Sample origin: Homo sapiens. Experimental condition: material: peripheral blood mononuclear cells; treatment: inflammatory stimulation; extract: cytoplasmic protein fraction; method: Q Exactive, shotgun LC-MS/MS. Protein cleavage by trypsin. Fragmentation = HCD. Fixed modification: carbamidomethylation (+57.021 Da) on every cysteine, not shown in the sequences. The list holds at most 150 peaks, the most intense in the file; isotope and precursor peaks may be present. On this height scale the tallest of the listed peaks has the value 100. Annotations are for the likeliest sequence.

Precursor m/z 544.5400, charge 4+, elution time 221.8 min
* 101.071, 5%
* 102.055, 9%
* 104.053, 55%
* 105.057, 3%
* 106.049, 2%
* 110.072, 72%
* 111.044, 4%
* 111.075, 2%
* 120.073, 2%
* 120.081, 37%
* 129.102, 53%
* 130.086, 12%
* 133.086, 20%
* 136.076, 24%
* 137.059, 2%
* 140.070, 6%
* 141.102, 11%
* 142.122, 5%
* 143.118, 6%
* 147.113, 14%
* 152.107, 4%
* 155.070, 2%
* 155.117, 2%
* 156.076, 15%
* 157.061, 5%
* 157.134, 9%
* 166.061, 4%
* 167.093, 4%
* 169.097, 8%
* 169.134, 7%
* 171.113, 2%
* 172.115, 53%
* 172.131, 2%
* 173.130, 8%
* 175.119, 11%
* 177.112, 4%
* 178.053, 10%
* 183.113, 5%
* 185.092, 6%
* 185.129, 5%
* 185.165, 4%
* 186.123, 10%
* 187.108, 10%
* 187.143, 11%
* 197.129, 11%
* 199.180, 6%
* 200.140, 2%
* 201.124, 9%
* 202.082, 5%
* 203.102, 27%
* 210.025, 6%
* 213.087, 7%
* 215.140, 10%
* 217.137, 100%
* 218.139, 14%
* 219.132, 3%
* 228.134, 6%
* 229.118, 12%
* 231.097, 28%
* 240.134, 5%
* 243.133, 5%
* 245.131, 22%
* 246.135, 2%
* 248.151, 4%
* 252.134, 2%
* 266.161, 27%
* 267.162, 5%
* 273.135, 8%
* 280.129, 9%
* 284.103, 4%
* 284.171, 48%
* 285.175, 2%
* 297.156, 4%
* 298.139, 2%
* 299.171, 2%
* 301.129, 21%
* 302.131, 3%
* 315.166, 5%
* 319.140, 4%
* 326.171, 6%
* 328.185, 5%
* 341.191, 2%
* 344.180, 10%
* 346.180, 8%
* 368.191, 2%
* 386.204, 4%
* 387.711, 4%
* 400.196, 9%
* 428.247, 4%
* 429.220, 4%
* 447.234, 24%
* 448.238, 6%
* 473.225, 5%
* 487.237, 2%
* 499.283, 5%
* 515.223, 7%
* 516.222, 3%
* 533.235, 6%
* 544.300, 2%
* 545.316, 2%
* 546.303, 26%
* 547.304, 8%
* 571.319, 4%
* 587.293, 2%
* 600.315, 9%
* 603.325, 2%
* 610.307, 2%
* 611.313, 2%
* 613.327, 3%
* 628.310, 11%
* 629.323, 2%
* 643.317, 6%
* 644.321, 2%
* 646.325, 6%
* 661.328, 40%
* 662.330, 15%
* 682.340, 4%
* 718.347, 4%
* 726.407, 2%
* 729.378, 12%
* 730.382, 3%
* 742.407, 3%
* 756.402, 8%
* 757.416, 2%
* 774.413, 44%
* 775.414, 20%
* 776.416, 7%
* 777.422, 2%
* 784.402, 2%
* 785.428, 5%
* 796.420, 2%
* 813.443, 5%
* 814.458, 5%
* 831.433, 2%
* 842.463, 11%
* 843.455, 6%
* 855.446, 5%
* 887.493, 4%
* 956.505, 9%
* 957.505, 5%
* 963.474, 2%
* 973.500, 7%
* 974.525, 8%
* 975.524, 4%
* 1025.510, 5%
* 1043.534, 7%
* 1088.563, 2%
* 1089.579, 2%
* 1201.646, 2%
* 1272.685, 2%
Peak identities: 147.113 (y1 +K); 284.171 (y2 +H); 447.234 (y3 +Y); 546.303 (y4 +V); 661.328 (y5 +D); 774.413 (y6 +I); 387.711 (y6 2+); 887.493 (y7 +I); 974.525 (y8 +S); 1088.563 (y9 +N); 1201.646 (y10 +L); 1272.685 (y11 +A); 129.102 (y1-H2O); 130.086 (y1-NH3); 266.161 (y2-H2O); 429.220 (y3-H2O); 643.317 (y5-H2O); 756.402 (y6-H2O); 813.443 (y14-NH3 2+); 297.156 (internal LNS-H2O); 299.171 (internal ALN); 315.166 (internal LNS); 326.171 (internal LTE-H2O); 328.185 (internal IDV); 344.180 (internal LTE); 386.204 (internal ALNS); 400.196 (internal VYH); 428.247 (internal LNSI); 473.225 (internal TELE); 515.223 (internal DVYH); 102.055 (immonium E); 104.053 (immonium M); 110.072 (immonium H); 136.076 (immonium Y); 105.057 (immonium M isotope); 111.075 (immonium H isotope); 267.162 (y2-H2O isotope); 285.175 (y2 isotope); 448.238 (y3 isotope); 516.222 (internal DVYH isotope); 547.304 (y4 isotope); 644.321 (y5-H2O isotope); 662.330 (y5 isotope); 775.414 (y6 isotope); 776.416 (y6 2nd isotope); 777.422 (y6 3rd isotope); 975.524 (y8 isotope)
Peptide call: [Acetyl]-M[Oxidation]LTELEKALNSIIDVYHK
Probability: 0.99
Calculated monoisotopic mass: 2174.1293 Da
Precursor error: +0.7 ppm
Matched intensity: 44%
From protein: Protein S100-A8 (S100A8, P05109)
Protein positions: 1-18
Organism: Homo sapiens
Measured neutral mass: 2174.131 Da
Order not fixed by the main ion series: M1-K7